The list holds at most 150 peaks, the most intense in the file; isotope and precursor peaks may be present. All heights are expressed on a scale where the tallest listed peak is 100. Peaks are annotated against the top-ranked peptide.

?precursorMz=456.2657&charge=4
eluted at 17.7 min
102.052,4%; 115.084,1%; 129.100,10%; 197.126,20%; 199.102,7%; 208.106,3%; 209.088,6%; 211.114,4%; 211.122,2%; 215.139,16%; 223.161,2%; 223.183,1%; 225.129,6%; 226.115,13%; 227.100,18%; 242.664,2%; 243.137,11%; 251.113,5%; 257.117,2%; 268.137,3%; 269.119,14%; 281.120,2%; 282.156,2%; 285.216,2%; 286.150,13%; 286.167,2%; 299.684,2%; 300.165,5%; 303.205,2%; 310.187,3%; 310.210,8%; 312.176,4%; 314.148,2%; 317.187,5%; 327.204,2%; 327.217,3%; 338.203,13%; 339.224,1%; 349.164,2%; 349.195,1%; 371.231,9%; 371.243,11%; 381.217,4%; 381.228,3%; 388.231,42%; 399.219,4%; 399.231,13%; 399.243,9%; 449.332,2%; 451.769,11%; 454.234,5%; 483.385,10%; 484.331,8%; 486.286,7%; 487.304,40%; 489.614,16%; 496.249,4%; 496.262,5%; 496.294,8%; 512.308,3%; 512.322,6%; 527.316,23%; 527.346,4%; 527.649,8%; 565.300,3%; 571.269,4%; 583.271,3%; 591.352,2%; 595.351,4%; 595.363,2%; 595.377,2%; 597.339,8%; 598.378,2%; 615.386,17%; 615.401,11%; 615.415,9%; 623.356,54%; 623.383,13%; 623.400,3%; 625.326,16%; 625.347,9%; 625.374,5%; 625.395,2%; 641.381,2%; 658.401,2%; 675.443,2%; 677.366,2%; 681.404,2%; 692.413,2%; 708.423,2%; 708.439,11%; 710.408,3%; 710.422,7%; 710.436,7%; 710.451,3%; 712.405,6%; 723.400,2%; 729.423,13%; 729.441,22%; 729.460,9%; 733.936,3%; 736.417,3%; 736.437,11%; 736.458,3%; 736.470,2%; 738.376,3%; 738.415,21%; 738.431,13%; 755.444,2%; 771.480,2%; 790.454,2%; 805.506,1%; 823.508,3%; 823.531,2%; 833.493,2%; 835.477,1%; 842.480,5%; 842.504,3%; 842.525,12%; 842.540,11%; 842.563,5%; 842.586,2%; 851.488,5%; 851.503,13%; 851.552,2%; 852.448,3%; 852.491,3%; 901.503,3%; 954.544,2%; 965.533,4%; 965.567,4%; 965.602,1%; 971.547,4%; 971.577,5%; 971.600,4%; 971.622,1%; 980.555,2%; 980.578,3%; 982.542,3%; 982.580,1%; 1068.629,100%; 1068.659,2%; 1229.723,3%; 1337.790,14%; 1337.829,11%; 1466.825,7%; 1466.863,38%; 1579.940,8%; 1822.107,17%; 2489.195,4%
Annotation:
* 317.187 = y3
* 388.231 = y4
* 487.304 = y5
* 615.401 = y6
* 729.441 = y7
* 842.525 = y8
* 971.577 = y9
* 486.286 = y9 2+
* 1068.629 = y10
* 591.352 = y11 2+
* 1337.790 = y12
* 1466.825 = y13
* 733.936 = y13 2+
* 489.614 = y13 3+
* 1579.940 = y14
* 790.454 = y14 2+
* 527.316 = y14 3+
* 243.137 = b2
* 641.381 = b5
* 851.503 = b7
* 980.578 = b8
* 300.165 = y3-NH3
* 598.378 = y6-NH3
* 299.684 = y6-NH3 2+
* 712.405 = y7-NH3
* 954.544 = y9-NH3
* 225.129 = b2-H2O
* 338.203 = b3-H2O
* 623.356 = b5-H2O
* 312.176 = b5-H2O 2+
* 736.437 = b6-H2O
* 833.493 = b7-H2O
* 595.351 = b10-H2O 2+
* 102.052 = a1
* 215.139 = a2
* 823.508 = a7
* 451.769 = prec-H2O 4+
* 227.100 = int PE
* 268.137 = int ER-H2O
* 286.150 = int ER
* 327.217 = int VAR
* 381.228 = int IER-H2O
* 399.243 = int IER
* 454.234 = int PELN
* 496.294 = int ERIP
* 512.322 = int LIER
* 681.404 = int PELNKV
* 527.649 = y14 3+ isotope
Putative IDs:
1. ELIERIPELNKVARAA: 0.99
PTMs: none; Molecular formula: C80H140N24O24; Theoretical neutral mass: 1821.0472 Da; Mass error: -7.4 ppm; Explained intensity: 51%; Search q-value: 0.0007

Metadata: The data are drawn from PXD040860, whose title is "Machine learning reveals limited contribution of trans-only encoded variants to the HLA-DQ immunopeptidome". In terms of species, the sample is from Homo sapiens. Recorded for this sample: run type: fraction series; strain: IHW09060; material: HLA-homozygous B lymphoblastoid cells; medium: RPMI with 15% fetal bovine serum and sodium pyruvate; extract: HLA-DQ-bound peptides (SPVL3 antibody affinity eluate); fraction: RP-HPLC fraction 21. The spectra come from peptides that were not subjected to protease digestion. Spectrometer: TripleTOF 5600.